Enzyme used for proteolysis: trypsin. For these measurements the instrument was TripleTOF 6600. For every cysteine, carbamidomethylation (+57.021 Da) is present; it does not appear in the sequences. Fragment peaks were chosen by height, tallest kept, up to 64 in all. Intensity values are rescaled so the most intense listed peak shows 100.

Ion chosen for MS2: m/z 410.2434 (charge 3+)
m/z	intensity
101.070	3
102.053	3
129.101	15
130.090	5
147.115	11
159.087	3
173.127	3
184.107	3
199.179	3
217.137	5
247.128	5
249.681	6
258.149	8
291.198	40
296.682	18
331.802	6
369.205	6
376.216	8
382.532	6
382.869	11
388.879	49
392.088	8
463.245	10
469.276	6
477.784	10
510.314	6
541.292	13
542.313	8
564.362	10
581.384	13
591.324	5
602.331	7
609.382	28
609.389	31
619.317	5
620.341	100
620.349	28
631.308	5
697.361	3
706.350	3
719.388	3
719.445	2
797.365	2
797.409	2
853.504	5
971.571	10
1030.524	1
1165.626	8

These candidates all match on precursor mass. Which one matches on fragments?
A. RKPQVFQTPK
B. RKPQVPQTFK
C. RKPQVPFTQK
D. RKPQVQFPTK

C, namely RKPQVPFTQK.

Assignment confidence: near certain, 99%
Identified fragments:
imm(Q)	101.07
y1-H2O	129.10
y1	147.12
y2-NH3	258.15
b5-NH3 2+	296.68
y3	376.22
b8 2+	477.78
b4	510.31
a5	581.38
y5-H2O	602.33
b5	609.38
y5	620.34
b7	853.50